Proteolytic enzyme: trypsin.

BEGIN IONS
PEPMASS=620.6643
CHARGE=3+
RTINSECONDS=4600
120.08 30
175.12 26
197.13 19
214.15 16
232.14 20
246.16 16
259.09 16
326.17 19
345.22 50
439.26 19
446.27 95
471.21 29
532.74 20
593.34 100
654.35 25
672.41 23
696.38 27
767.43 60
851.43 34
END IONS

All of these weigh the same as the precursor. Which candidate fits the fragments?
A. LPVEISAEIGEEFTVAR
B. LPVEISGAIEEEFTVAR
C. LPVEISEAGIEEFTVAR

B, that is, LPVEISGAIEEEFTVAR. Ion matches (b and y): 7 for A, 9 for B and 7 for C.

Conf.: near certain, 99%
Peaks accounted for:
593.34,y5
446.27,y4
767.43,b8
345.22,y3
851.43,y7
120.08,F immonium
696.38,b7
175.12,y1
326.17,internal PVE
197.13,internal PV
439.26,b4
246.16,y2
259.09,internal EE